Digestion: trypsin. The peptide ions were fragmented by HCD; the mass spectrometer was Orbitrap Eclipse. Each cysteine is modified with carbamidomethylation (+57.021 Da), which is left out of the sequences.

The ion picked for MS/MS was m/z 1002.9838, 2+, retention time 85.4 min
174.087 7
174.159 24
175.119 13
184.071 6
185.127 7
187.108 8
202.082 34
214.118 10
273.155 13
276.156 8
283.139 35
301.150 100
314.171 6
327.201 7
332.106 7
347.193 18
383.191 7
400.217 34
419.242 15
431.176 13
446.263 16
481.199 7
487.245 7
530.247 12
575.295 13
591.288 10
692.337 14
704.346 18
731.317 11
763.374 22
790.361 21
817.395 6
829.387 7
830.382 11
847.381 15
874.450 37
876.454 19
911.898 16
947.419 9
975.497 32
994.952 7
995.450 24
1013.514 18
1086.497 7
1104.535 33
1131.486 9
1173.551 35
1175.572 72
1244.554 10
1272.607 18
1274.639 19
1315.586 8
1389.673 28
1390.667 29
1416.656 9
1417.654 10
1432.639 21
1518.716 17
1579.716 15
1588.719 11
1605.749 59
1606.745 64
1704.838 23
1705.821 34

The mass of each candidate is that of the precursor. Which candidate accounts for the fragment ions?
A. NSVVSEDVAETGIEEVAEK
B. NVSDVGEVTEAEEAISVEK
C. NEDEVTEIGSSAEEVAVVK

A, sequence NSVVSEDVAETGIEEVAEK.

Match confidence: very strong, 99%
Matched peaks:
276.156  y2+
347.193  y3+
446.263  y4+
575.295  y5+
704.346  y6+
874.450  y8+
975.497  y9+
1104.535  y10+
1175.572  y11+
1274.639  y12+
1389.673  y13+
1518.716  y14+
1605.749  y15+
1704.838  y16+
202.082  b2+
301.150  b3+
400.217  b4+
487.245  b5+
731.317  b7+
830.382  b8+
1588.719  y15-NH3+
184.071  b2-H2O+
283.139  b3-H2O+
383.191  b4-NH3+
174.087  a2+
273.155  a3+
187.108  internal SV
332.106  internal SED
431.176  internal VSED
1390.667  y13+ isotope
1606.745  y15+ isotope